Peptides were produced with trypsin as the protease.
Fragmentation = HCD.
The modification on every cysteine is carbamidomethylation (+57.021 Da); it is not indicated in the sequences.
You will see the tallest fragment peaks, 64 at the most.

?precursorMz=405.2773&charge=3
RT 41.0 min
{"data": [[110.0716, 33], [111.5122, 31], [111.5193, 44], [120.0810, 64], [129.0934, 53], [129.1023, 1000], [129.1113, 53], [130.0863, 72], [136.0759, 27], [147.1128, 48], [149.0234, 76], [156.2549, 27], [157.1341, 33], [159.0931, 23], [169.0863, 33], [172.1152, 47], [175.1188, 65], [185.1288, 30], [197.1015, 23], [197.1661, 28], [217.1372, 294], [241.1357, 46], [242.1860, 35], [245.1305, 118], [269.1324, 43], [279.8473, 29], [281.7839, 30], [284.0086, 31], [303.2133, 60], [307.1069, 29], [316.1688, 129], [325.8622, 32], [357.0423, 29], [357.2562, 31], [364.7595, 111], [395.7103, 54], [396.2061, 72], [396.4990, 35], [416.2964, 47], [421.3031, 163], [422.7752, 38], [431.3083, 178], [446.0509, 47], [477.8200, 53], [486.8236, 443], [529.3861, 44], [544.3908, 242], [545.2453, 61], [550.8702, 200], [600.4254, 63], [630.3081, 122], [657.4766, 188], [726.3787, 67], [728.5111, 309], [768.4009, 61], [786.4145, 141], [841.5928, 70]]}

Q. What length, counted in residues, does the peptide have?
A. Residue count: 10.

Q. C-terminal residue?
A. Lysine (K)

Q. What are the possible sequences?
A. LKMLALLKRK (99%)

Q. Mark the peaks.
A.
m/z 129.1023: y1-H2O
m/z 130.0863: y1-NH3
m/z 147.1128: y1
m/z 242.1860: b2
m/z 303.2133: y2
m/z 316.1688: int MLA
m/z 364.7595: y6++
m/z 421.3031: y7++
m/z 431.3083: y3
m/z 486.8236: y8++
m/z 544.3908: y4
m/z 550.8702: y9++
m/z 657.4766: y5
m/z 728.5111: y6
m/z 841.5928: y7

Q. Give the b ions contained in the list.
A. b2.

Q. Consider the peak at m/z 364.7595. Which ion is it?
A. It is y6++ at m/z 364.7595: the last 6 residues (ALLKRK), charge 2+.

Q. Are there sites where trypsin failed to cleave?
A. Missed cleavage count: 3; located after K2, K8 and R9.

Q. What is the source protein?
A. Transcriptional repressor p66-beta (GATAD2B, Q8WXI9), residues 43 to 52.